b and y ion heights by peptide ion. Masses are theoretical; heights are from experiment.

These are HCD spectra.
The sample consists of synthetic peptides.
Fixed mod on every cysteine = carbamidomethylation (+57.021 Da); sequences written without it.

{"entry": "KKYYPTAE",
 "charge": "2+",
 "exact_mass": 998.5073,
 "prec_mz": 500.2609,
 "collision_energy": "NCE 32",
 "mz": [148.060,219.098,257.197,320.145,340.692,391.216,417.198,420.261,426.734,580.261,583.324,680.377,781.424,852.461,871.420],
 "relInt": [100,70,18,9,5,9,43,18,13,11,39,5,23,22,4],
 "ann": ["y1","y2","b2","y3","b5++","b6++","y4","b3","b7++","y5","b4","b5","b6","b7","y7"]}

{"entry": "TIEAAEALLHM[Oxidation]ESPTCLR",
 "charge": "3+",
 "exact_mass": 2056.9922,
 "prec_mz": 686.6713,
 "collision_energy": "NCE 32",
 "mz": [175.119,215.139,288.203,323.671,344.182,415.219,448.234,486.256,549.281,573.755,598.803,630.297,646.334,686.839,722.358,733.366,786.879,822.398,857.916,862.409,922.438,1009.444,1146.503,1196.598,1259.587,1372.671,1443.708],
 "relInt": [13,99,5,2,24,9,3,2,4,49,3,21,36,19,28,30,22,33,50,29,100,33,39,11,16,5,3],
 "ann": ["y1","b2","y2","y5++","b3","b4","y3","b5","y4","y9++","b11++","y10++","y5","y11++","y12++","y6","y13++","y14++","y15++","y7","y16++","y8","y9","b11","y10","y11","y12"]}

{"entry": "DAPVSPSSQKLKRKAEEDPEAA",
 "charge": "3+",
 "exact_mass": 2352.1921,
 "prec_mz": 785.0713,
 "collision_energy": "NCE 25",
 "mz": [161.092,187.071,284.124,383.193,387.187,470.225,942.495,984.013,986.011,1035.545,1084.071,1097.061],
 "relInt": [13,13,27,13,40,13,93,33,100,33,53,13],
 "ann": ["y2","b2","b3","b4","y4","b5","y17++","b18++","y18++","y19++","y20++","b20++"]}

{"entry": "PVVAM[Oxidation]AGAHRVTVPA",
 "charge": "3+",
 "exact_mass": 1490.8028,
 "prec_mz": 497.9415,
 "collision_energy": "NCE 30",
 "mz": [187.108,197.128,286.176,296.197,367.234,489.778,503.766,514.269,553.300,585.307,598.814,603.824,648.348,653.358,697.882,779.452,850.489,907.511,978.548],
 "relInt": [100,22,2,7,4,2,6,3,8,2,4,31,9,15,5,2,1,2,2],
 "ann": ["y2","b2","y3","b3","b4","y10++","b10++","b5","b11++","b6","y12++","b12++","y13++","b13++","y14++","y7","y8","y9","y10"]}

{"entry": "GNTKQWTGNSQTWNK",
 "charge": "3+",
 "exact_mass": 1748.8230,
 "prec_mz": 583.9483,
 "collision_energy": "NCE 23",
 "mz": [147.113,172.072,261.156,273.119,274.645,382.190,408.704,439.212,447.235,467.723,494.236,518.246,537.752,548.283,652.305,676.341,715.352,739.363,745.345,763.373,789.887,816.400,873.421,877.416,934.438],
 "relInt": [16,29,26,14,4,7,25,6,26,16,8,18,18,59,6,29,39,16,6,64,45,18,8,43,100],
 "ann": ["y1","b2","y2","b3","y4++","y6++","b7++","y7++","y3","y8++","b9++","y9++","b10++","y4","b12++","y5","b6","y12++","b13++","y6","y13++","b7","b8","y7","y8"]}

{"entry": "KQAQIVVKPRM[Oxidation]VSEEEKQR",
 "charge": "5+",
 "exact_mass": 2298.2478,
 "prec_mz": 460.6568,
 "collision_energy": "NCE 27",
 "mz": [175.119,216.140,228.632,257.161,280.661,285.174,303.178,328.198,334.708,345.182,431.272,456.257,468.902,511.600,537.640,544.623,560.315,569.341,577.645,580.654,615.340,668.409,689.358,702.849,766.896,816.430],
 "relInt": [4,4,3,1,20,1,10,3,1,4,4,28,17,25,4,100,3,32,49,12,19,4,1,32,6,3],
 "ann": ["y1","y3++","b4++","b2","y4++","b5++","y2","b3","b6++","y5++","y3","b4","y11+++","y12+++","b14+++","y13+++","y4","b5","y14+++","b15+++","y15+++","b6","y5","y11++","y12++","y13++"]}

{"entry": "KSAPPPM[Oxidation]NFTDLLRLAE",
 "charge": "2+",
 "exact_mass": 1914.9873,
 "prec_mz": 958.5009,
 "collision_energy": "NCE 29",
 "mz": [148.060,287.171,384.224,488.283,714.451,718.366,766.893,792.914,815.419,829.478,849.456,850.937,884.974,894.453,930.525,1191.637,1202.551,1435.725,1532.778],
 "relInt": [2,3,2,2,9,5,19,3,100,2,2,9,5,2,2,2,3,2,2],
 "ann": ["y1","b3","b4","y4","y6","y12++","y13++","b14++","y14++","y7","b15++","y15++","b16++","y16++","y8","y10","b11","y12","y13"]}

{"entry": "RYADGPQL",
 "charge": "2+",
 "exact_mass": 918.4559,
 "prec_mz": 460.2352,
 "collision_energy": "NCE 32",
 "mz": [132.102,282.132,320.172,330.659,391.209,506.236,563.257,660.310,788.369],
 "relInt": [9,1,1,1,4,22,100,2,17],
 "ann": ["y1","b5++","b2","b6++","b3","b4","b5","b6","b7"]}

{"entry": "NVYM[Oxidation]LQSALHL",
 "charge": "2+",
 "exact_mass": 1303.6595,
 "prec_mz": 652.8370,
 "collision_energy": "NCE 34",
 "mz": [132.102,214.119,269.161,377.182,382.245,453.282,524.217,540.314,546.281,595.816,668.373,781.457,928.492,1091.555],
 "relInt": [28,59,100,27,24,11,8,36,12,8,23,52,24,47],
 "ann": ["y1","b2","y2","b3","y3","y4","b4","y5","y9++","y10++","y6","y7","y8","y9"]}

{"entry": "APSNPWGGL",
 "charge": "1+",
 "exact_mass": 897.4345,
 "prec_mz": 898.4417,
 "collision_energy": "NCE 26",
 "mz": [169.097,370.172,467.225,529.277,643.320,653.304,710.326,730.352,767.347,827.405],
 "relInt": [2,18,8,100,10,21,18,3,9,10],
 "ann": ["b2","b4","b5","y5","y6","b6","b7","y7","b8","y8"]}

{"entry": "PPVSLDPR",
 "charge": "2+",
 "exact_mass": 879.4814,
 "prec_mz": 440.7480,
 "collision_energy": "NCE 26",
 "mz": [175.119,272.172,294.181,381.213,392.222,494.297,587.315,609.324,686.383,783.436],
 "relInt": [4,100,3,1,2,1,2,67,2,4],
 "ann": ["y1","y2","b3","b4","y7++","b5","y5","b6","y6","y7"]}